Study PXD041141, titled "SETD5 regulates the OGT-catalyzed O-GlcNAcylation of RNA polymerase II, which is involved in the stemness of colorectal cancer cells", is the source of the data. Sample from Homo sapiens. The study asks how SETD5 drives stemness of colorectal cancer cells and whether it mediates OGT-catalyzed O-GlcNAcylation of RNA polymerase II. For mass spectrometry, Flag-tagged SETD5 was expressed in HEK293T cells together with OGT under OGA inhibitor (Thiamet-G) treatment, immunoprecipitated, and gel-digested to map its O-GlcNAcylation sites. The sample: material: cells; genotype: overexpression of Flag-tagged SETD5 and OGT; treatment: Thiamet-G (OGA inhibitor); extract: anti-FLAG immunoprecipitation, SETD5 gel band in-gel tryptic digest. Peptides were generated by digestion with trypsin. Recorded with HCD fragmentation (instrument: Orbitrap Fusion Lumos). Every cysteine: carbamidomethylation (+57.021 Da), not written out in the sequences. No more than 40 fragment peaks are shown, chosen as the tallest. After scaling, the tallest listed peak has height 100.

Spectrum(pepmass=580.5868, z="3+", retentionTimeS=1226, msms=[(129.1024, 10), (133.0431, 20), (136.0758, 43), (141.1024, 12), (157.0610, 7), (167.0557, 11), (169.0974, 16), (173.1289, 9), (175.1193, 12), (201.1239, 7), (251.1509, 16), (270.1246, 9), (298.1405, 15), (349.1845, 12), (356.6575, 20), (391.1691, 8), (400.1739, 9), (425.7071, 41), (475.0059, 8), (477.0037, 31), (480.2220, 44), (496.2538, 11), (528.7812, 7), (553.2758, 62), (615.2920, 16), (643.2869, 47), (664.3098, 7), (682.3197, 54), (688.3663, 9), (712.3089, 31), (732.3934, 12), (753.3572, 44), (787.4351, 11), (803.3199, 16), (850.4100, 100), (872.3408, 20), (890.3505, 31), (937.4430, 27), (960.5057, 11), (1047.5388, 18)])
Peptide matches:
- HLDGGYCSPAEGFSSR (99%)
PTMs: only the fixed ones | Molecular formula: C73H106N22O26S | Explained intensity: 75% | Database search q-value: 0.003 | Taxon: Homo sapiens
Annotation:
m/z 133.0431: imm C(cam)
m/z 136.0758: imm Y
m/z 141.1024: int PA-28
m/z 169.0974: int PA
m/z 175.1193: y1
m/z 251.1509: b2
m/z 298.1405: int PAE
m/z 349.1845: y3
m/z 425.7071: y8^2
m/z 480.2220: b5
m/z 496.2538: y4
m/z 553.2758: y5
m/z 615.2920: a6
m/z 643.2869: b6
m/z 664.3098: y6-18
m/z 682.3197: y6
m/z 753.3572: y7
m/z 803.3199: b7
m/z 850.4100: y8
m/z 872.3408: b8-18
m/z 890.3505: b8
m/z 937.4430: y9